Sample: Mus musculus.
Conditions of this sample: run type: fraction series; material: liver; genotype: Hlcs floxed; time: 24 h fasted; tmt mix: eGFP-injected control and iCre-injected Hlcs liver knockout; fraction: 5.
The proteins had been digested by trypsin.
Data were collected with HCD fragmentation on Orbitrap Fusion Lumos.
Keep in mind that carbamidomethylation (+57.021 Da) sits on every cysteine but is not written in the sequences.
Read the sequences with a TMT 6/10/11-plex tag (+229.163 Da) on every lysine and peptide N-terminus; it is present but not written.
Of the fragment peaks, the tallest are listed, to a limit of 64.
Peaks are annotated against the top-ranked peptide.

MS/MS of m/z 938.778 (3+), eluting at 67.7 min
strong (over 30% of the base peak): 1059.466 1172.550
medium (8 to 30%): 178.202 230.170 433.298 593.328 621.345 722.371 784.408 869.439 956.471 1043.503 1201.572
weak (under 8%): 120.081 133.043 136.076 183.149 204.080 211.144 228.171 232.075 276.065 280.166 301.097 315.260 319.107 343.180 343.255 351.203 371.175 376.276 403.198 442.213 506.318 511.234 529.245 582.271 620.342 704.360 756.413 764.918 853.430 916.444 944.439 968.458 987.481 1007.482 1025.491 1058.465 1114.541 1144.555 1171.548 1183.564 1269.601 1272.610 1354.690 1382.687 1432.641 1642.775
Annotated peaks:
y1+	376.276
y2+	433.298
y3+	593.328
y4+	722.371
y5+	869.439
y6+	956.471
y7+	1043.503
y8+	1114.541
y9+	1201.572
y10+	1272.610
y11+	1432.641
y13+	1642.775
b1+	343.255
b2+	506.318
b3+	621.345
b4+	784.408
b5+	944.439
b6+	1059.466
b7+	1172.550
b8+	1269.601
b9+	1382.687
y4-H2O+	704.360
y7-H2O+	1025.491
y9-H2O+	1183.564
a1+	315.260
a4+	756.413
a5+	916.444
a7+	1144.555
a9+	1354.690
int. IP-CO	183.149
int. CA-CO	204.080
int. IP	211.144
int. CA	232.075
int. CD	276.065
int. CAS-H2O	301.097
int. CAS	319.107
int. PLC	371.175
int. PLCA	442.213
int. PLCAS	529.245
imm F	120.081
imm C(cam)	133.043
imm Y	136.076
cleaved tag	230.170
Rank 1: LYDYCDIPLCASASSFECGK (near certain, 99%)
Elemental formula: C117[13C]8H190N26[15N]2O39S3 | Calculated mass: 2813.3116 Da | Matched intensity: 91% | Protein match: Plasminogen (Plg, P20918) | Species: Mus musculus | Neutral mass: 2813.312 Da | Stretches of unproven order: none